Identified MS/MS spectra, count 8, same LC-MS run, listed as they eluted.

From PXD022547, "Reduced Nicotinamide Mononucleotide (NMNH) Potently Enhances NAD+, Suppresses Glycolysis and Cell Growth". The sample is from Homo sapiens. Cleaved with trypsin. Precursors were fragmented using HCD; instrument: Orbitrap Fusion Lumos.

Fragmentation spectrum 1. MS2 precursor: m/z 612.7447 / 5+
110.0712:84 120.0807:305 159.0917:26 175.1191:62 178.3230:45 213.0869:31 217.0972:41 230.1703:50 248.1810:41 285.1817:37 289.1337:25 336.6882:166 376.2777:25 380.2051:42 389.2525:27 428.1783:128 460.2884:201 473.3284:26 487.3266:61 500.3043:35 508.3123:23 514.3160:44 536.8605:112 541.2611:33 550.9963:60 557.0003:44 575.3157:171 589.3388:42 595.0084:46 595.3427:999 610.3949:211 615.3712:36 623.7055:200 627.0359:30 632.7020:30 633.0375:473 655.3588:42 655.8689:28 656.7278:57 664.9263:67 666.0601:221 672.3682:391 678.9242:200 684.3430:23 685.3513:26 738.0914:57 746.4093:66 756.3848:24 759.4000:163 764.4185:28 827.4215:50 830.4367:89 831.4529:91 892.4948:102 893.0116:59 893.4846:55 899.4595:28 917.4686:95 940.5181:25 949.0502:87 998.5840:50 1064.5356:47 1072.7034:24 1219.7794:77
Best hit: (+229.16)-K(+229.16)VTSVVFHPSQDLVFSASPDATIR (confidence 0.99)
Precursor mass error: +0.5 ppm | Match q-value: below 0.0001 | Protein: Pre-mRNA-processing factor 19 (PRPF19, Q9UMS4) | Species: Homo sapiens | Observed mass: 3058.687 Da
Peaks accounted for: 175.12 -> y1 | 389.25 -> y3 | 460.29 -> y4 | 575.32 -> y5 | 672.37 -> y6 | 336.69 -> y6^2+ | 759.40 -> y7 | 380.21 -> y7^2+ | 830.44 -> y8 | 917.47 -> y9 | 1064.54 -> y10 | 487.33 -> b5^2+ | 536.86 -> b6^2+ | 1219.78 -> b7 | 610.39 -> b7^2+ | 678.92 -> b8^2+ | 514.32 -> b10^3+ | 557.00 -> b11^3+ | 595.34 -> b12^3+ | 949.05 -> b13^2+ | 633.04 -> b13^3+ | 998.58 -> b14^2+ | 666.06 -> b14^3+ | 899.46 -> y9-H2O | 213.09 -> internal PD | 428.18 -> internal PSQD | 541.26 -> internal PSQDL | 110.07 -> imm. H | 120.08 -> imm. F | 230.17 -> cleaved tag

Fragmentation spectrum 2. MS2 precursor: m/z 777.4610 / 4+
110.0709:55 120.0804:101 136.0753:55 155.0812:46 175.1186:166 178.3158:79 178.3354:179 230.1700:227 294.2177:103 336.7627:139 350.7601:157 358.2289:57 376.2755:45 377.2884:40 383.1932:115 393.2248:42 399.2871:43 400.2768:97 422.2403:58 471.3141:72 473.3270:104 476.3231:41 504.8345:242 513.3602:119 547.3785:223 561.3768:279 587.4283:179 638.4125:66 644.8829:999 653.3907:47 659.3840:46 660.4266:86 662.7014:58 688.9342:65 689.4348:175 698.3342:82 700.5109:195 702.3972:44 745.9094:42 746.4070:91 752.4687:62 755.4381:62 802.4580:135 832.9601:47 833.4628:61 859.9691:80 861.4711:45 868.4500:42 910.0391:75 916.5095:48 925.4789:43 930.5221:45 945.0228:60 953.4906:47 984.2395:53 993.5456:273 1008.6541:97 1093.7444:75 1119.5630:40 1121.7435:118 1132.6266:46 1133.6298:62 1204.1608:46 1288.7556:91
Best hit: (+229.16)-K(+229.16)LPPGGIPGIDLSDPK(+229.16)QLAEFAR (confidence 0.99)
Precursor mass error: -0.3 ppm | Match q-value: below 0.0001 | Observed mass: 3105.815 Da
Peaks accounted for: 175.12 -> y1 | 393.22 -> y3 | 1288.76 -> y9 | 644.88 -> y9^2+ | 702.40 -> y10^2+ | 745.91 -> y11^2+ | 802.46 -> y12^2+ | 859.97 -> y13^2+ | 916.51 -> y14^2+ | 945.02 -> y15^2+ | 993.55 -> y16^2+ | 662.70 -> y16^3+ | 1204.16 -> y21^2+ | 587.43 -> b1 | 294.22 -> b1^2+ | 700.51 -> b2 | 350.76 -> b2^2+ | 399.29 -> b3^2+ | 476.32 -> b5^2+ | 1008.65 -> b6 | 504.83 -> b6^2+ | 1121.74 -> b7 | 561.38 -> b7^2+ | 638.41 -> b9^2+ | 752.47 -> b11^2+ | 910.04 -> b14^2+ | 1093.74 -> a7 | 155.08 -> internal PG | 383.19 -> internal PGID | 422.24 -> internal PPGGI | 120.08 -> imm. F | 230.17 -> cleaved tag

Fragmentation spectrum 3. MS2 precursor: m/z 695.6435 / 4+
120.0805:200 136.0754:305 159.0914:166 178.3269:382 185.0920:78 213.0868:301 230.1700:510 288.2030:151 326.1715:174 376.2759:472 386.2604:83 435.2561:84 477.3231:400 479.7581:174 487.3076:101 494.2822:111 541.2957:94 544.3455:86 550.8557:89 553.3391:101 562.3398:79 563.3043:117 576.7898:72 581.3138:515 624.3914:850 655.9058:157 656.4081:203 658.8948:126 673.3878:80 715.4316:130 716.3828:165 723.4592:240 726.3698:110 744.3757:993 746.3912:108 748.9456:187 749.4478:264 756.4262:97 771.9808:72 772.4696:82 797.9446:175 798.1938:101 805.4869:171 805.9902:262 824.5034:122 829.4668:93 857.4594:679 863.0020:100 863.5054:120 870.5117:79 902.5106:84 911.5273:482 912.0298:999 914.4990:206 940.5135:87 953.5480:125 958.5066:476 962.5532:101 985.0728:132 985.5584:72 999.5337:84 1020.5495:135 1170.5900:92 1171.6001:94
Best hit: (+229.16)-TYSYLTPDLWK(+229.16)ETVFTK(+229.16) (confidence 0.99)
Precursor mass error: -0.1 ppm | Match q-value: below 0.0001 | Protein: Small ribosomal subunit protein uS5 (RPS2, P15880) | Species: Homo sapiens | Observed mass: 2778.545 Da
Peaks accounted for: 376.28 -> y1 | 477.32 -> y2 | 624.39 -> y3 | 723.46 -> y4 | 824.50 -> y5 | 953.55 -> y6 | 655.91 -> y7^2+ | 748.95 -> y8^2+ | 805.49 -> y9^2+ | 863.00 -> y10^2+ | 911.53 -> y11^2+ | 494.28 -> b2 | 581.31 -> b3 | 744.38 -> b4 | 857.46 -> b5 | 958.51 -> b6 | 1170.59 -> b8 | 563.30 -> b3-H2O | 726.37 -> b4-H2O | 716.38 -> a4 | 829.47 -> a5 | 185.09 -> internal PD-CO | 213.09 -> internal PD | 326.17 -> internal PDL | 487.31 -> internal K(+229.16)E | 544.35 -> internal WK(+229.16) | 673.39 -> internal WK(+229.16)E | 120.08 -> imm. F | 136.08 -> imm. Y | 159.09 -> imm. W | 230.17 -> cleaved tag | 656.41 -> y7^2+ 13C | 749.45 -> y8^2+ 13C | 805.99 -> y9^2+ 13C | 863.51 -> y10^2+ 13C | 912.03 -> y11^2+ 13C | 1171.60 -> b8 13C

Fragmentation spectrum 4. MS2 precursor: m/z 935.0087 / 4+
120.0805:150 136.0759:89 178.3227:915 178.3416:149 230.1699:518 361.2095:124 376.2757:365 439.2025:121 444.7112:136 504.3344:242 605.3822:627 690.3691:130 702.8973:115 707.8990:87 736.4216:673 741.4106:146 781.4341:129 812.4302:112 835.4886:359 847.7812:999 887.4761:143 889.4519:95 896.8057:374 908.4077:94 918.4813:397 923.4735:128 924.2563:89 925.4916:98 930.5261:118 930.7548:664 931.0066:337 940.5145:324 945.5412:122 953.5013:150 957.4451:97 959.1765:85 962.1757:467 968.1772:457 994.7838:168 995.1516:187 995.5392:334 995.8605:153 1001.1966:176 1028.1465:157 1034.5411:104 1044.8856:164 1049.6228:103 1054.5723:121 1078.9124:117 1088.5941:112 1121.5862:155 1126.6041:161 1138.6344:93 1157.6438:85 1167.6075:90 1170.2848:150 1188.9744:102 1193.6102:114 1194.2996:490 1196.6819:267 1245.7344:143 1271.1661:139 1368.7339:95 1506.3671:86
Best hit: (+229.16)-MISEIDK(+229.16)EGTGK(+229.16)MNFGDFLTVMTQK(+229.16) (confidence 0.99)
Precursor mass error: -0.1 ppm | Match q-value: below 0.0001 | Protein: Centrin-2 (CETN2, P41208) | Species: Homo sapiens | Observed mass: 3736.006 Da
Peaks accounted for: 376.28 -> y1 | 504.33 -> y2 | 605.38 -> y3 | 736.42 -> y4 | 835.49 -> y5 | 1049.62 -> y7 | 1196.68 -> y8 | 1368.73 -> y10 | 940.51 -> y19^3+ | 1088.59 -> y23^3+ | 361.21 -> b1 | 690.37 -> b4 | 918.48 -> b6 | 702.90 -> b8^2+ | 741.41 -> b14^3+ | 1271.17 -> b17^2+ | 847.78 -> b17^3+ | 896.81 -> b18^3+ | 968.18 -> b20^3+ | 1001.20 -> b21^3+ | 1044.89 -> b22^3+ | 930.75 -> prec-NH3^4+ | 120.08 -> imm. F | 230.17 -> cleaved tag | 931.01 -> prec-NH3^4+ 13C

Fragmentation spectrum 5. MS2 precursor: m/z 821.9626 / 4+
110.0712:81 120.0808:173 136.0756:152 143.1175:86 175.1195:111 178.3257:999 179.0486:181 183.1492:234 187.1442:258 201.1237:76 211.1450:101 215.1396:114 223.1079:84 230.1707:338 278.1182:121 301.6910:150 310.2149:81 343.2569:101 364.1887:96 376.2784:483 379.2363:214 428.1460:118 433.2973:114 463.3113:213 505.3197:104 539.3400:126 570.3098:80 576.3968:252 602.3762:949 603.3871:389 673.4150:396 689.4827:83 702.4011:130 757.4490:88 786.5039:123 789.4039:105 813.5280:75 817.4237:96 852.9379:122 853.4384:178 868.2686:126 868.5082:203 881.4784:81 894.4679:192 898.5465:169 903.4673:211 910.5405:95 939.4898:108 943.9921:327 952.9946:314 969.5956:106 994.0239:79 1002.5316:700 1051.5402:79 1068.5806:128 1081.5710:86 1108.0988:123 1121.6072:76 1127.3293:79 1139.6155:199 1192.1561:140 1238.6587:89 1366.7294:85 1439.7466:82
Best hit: (+229.16)-GSFSNASGLFEIHGATVVPIVSVLAPEK(+229.16) (confidence 0.90)
Precursor mass error: -0.3 ppm | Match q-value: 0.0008 | Protein: eIF-2-alpha kinase GCN2 (EIF2AK4, Q9P2K8) | Species: Homo sapiens | Observed mass: 3283.821 Da
Peaks accounted for: 376.28 -> y1 | 505.32 -> y2 | 602.38 -> y3 | 301.69 -> y3^2+ | 673.42 -> y4 | 786.50 -> y5 | 1439.75 -> b12 | 817.42 -> b14^2+ | 852.94 -> b15^2+ | 903.47 -> b16^2+ | 952.99 -> b17^2+ | 1002.53 -> b18^2+ | 894.47 -> b16-H2O^2+ | 943.99 -> b17-H2O^2+ | 994.02 -> b18-NH3^2+ | 310.21 -> internal VPI | 110.07 -> imm. H | 120.08 -> imm. F | 230.17 -> cleaved tag | 853.44 -> b15^2+ 13C

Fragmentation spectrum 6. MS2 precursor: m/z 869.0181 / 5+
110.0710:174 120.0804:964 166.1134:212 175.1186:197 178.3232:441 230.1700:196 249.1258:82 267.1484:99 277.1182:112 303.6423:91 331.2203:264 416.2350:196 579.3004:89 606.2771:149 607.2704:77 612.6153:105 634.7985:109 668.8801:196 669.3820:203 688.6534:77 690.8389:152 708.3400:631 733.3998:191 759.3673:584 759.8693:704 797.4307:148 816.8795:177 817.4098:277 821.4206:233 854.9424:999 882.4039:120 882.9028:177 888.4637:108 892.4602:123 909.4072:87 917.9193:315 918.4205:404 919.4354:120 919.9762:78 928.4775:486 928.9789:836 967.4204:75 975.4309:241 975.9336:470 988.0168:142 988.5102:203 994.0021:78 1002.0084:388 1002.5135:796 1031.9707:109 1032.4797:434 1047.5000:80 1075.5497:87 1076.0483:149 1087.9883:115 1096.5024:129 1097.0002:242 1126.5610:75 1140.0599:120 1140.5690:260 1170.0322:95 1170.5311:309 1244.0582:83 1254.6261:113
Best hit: (+229.16)-ADYEIASK(+229.16)EQDFFFELDAMDHLQSFIADC(+57.02)DRR (confidence 0.99)
Precursor mass error: -0.4 ppm | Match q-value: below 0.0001 | Protein: Putative RNA-binding protein Luc7-like 2 (LUC7L2, Q9Y383) | Species: Homo sapiens | Observed mass: 4340.054 Da
Peaks accounted for: 175.12 -> y1 | 331.22 -> y2 | 166.11 -> y2^2+ | 606.28 -> y4 | 303.64 -> y4^2+ | 690.84 -> y11^2+ | 759.37 -> y12^2+ | 816.88 -> y13^2+ | 882.40 -> y14^2+ | 917.92 -> y15^2+ | 975.43 -> y16^2+ | 1031.97 -> y17^2+ | 1096.50 -> y18^2+ | 1170.03 -> y19^2+ | 416.24 -> b2 | 579.30 -> b3 | 708.34 -> b4 | 821.42 -> b5 | 892.46 -> b6 | 668.88 -> b8^2+ | 733.40 -> b9^2+ | 797.43 -> b10^2+ | 854.94 -> b11^2+ | 928.48 -> b12^2+ | 1002.01 -> b13^2+ | 1075.55 -> b14^2+ | 1140.06 -> b15^2+ | 909.41 -> y15-NH3^2+ | 1087.99 -> y18-NH3^2+ | 277.12 -> internal FE | 110.07 -> imm. H | 120.08 -> imm. F | 230.17 -> cleaved tag | 669.38 -> b8^2+ 13C | 759.87 -> y12^2+ 13C | 882.90 -> y14^2+ 13C | 918.42 -> y15^2+ 13C | 928.98 -> b12^2+ 13C | 975.93 -> y16^2+ 13C | 1002.51 -> b13^2+ 13C | 1076.05 -> b14^2+ 13C | 1097.00 -> y18^2+ 13C | 1140.57 -> b15^2+ 13C

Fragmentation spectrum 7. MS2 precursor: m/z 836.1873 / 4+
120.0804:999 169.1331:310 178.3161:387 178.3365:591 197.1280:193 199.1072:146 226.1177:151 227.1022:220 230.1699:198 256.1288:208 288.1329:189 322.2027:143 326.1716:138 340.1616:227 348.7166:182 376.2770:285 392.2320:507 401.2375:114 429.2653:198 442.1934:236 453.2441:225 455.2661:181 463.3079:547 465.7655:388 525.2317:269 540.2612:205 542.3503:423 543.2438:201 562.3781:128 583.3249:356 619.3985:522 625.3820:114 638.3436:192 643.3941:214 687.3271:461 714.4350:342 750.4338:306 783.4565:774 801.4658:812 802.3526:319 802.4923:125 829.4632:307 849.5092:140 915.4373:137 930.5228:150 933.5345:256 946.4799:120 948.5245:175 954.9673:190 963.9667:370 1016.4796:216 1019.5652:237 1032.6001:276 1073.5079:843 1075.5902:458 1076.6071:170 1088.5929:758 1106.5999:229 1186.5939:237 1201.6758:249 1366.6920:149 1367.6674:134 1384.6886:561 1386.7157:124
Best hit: (+229.16)-QALTASFASLPVPGTGETPTLGTLDFYMAR (confidence 0.98)
Precursor mass error: -0.5 ppm | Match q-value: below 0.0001 | Protein: SWI/SNF-related matrix-associated actin-dependent regulator of chromatin subfamily E member 1-related (HMG20B, Q9P0W2) | Species: Homo sapiens | Observed mass: 3340.720 Da
Peaks accounted for: 540.26 -> y4 | 687.33 -> y5 | 802.35 -> y6 | 915.44 -> y7 | 1016.48 -> y8 | 1073.51 -> y9 | 1186.59 -> y10 | 1384.69 -> y12 | 963.97 -> y18^2+ | 429.27 -> b2 | 542.35 -> b3 | 643.39 -> b4 | 714.44 -> b5 | 801.47 -> b6 | 948.52 -> b7 | 1019.57 -> b8 | 1106.60 -> b9 | 1366.69 -> y12-H2O | 1367.67 -> y12-NH3 | 954.97 -> y18-H2O^2+ | 625.38 -> b4-H2O | 783.46 -> b6-H2O | 930.52 -> b7-H2O | 1088.59 -> b9-H2O | 1201.68 -> b10-H2O | 169.13 -> internal PV-CO | 197.13 -> internal PV | 199.11 -> internal TP | 256.13 -> internal PGT | 442.19 -> internal PGTGE | 543.24 -> internal PGTGET | 120.08 -> imm. F | 230.17 -> cleaved tag

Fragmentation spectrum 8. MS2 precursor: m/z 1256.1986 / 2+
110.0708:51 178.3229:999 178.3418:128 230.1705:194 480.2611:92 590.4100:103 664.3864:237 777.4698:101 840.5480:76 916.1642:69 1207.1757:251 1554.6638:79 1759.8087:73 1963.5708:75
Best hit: (+229.16)-SYLALATETVDMFHILTK(+229.16) (confidence 0.90)
Precursor mass error: -1.3 ppm | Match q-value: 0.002 | Protein: Ubiquitin conjugation factor E4 B (UBE4B, O95155) | Species: Homo sapiens | Observed mass: 2510.383 Da
Peaks accounted for: 590.41 -> y3 | 840.55 -> y5 | 480.26 -> b2 | 664.39 -> b4 | 777.47 -> b5 | 110.07 -> imm. H | 230.17 -> cleaved tag